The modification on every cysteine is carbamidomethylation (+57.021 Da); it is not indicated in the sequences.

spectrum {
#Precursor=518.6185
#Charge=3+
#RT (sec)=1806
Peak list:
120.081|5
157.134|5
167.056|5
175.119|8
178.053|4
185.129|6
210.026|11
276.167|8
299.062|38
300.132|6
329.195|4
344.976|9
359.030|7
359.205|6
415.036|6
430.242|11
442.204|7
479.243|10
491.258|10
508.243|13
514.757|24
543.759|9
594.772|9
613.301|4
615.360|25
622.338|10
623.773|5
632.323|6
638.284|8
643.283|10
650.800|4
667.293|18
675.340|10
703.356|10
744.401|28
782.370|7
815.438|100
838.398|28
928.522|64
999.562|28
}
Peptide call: IAAANNAIAEGKAPSR [confident, 99%]
Theoretical neutral mass: 1552.8322 Da
Error: +1.0 ppm
Intensity explained: 49%
Cleavages seen: 9 of 15
From protein: peptide-methionine (S)-S-oxide reductase (CHLRE_08g380300v5, A0A2K3DI00)
Protein's organism: Chlamydomonas reinhardtii
Measured neutral mass: 1552.834 Da
Order not shown by the fragments: I1-A2, A3-N6, G11-K12, P14-S15
Annotated peaks:
ion	m/z
y1	175.12
y3	359.21
y4	430.24
y6	615.36
y7	744.40
y8	815.44
y9	928.52
y10	999.56
b2	185.13
a2	157.13
internal ANN	300.13

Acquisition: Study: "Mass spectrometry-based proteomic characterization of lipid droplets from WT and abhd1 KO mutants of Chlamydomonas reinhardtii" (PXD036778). The sample analysed here came from Chlamydomonas reinhardtii. The sample: material: isolated lipid droplets; treatment: nitrogen starvation; genotype: abhd1-1 knockout. The proteins had been digested by trypsin. Mass spectrometer: Q Exactive HF.